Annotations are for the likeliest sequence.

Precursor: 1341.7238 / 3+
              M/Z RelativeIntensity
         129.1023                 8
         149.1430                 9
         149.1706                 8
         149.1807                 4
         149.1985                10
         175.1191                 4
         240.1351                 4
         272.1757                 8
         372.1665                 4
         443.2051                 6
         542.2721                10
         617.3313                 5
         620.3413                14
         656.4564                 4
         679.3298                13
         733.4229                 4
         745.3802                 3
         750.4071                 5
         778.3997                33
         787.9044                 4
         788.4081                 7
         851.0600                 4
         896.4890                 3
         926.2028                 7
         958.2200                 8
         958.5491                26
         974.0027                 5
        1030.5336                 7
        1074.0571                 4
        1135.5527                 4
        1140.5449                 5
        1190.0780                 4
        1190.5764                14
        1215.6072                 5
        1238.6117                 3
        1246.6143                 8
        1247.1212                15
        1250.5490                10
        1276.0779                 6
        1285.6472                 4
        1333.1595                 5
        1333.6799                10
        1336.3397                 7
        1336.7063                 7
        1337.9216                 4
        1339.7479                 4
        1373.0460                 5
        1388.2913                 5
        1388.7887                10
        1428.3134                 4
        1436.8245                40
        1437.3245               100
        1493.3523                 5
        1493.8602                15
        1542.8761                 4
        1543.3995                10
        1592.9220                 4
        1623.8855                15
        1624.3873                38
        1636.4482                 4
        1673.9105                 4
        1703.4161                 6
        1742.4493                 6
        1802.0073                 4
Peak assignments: 620.3413 = y6 | 733.4229 = y7 +L | 896.4890 = y8 +Y | 372.1665 = b3 +AHY | 443.2051 = b4 +A | 542.2721 = b5 +V | 679.3298 = b6 +H | 778.3997 = b7 +V | 129.1023 = y1-H2O | 750.4071 = a7
Best match: AHYAVHVPGGEAIGELTSGVLSPSLMKGIALAYLPAAYAK (about even)

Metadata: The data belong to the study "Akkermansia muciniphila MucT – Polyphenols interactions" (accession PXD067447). The sample originates from Akkermansia muciniphila ATCC BAA-835. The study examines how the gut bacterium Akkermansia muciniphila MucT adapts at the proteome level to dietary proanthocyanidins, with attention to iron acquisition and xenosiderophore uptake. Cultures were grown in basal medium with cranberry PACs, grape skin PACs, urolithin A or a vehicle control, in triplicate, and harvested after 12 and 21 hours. Conditions of this sample: strain: MucT (ATCC BAA-835); material: cells; medium: basal medium; treatment: vehicle control; time: 21 h. Proteolytic enzyme: trypsin. The instrument was Orbitrap Exploris 480, and the fragmentation method was HCD.